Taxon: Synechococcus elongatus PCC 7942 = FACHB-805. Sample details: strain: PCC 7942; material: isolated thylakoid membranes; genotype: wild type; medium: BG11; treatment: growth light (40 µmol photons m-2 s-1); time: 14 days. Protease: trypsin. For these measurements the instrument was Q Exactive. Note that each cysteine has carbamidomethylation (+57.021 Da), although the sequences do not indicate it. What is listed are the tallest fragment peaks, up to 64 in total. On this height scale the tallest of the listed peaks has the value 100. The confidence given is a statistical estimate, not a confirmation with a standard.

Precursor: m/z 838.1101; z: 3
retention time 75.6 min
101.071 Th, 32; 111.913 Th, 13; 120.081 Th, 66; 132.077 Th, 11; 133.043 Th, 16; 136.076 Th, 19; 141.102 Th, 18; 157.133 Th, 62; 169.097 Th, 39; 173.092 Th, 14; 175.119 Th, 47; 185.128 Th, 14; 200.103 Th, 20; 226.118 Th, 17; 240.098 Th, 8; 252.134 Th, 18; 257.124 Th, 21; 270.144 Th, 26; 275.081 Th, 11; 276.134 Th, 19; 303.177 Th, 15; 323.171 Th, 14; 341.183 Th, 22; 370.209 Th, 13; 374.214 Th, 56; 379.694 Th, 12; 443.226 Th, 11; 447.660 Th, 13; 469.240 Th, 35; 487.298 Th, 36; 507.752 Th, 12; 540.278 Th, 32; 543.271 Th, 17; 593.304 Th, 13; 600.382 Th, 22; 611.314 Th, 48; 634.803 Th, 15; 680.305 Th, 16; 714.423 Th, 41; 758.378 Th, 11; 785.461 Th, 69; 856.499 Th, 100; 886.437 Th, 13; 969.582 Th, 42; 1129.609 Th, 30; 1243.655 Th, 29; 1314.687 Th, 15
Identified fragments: 101.071 -> imm Q, 120.081 -> imm F, 133.043 -> imm C(cam), 141.102 -> int. PA-CO, 157.133 -> a2, 169.097 -> int. PA, 173.092 -> int. AT, 175.119 -> y1, 185.128 -> b2, 200.103 -> int. AQ, 252.134 -> int. PAT-H2O, 257.124 -> int. QQ, 270.144 -> int. PAT, 275.081 -> int. NC, 276.134 -> int. FQ, 303.177 -> y2, 341.183 -> int. PATA, 370.209 -> int. LAAN, 374.214 -> y3, 469.240 -> int. PATAQ, 487.298 -> y4, 540.278 -> int. PATAQA, 600.382 -> y5, 714.423 -> y6, 785.461 -> y7, 856.499 -> y8, 969.582 -> y9, 1129.609 -> y10, 1243.655 -> y11, 1314.687 -> y12
Peptide: AIPATAQAAFQQANCLAANLIAQR, probability 0.99
Precursor mass error: +2.7 ppm
Backbone bonds with an ion: 13 of 23
Organism: Synechococcus elongatus
Neutral mass: 2511.308 Da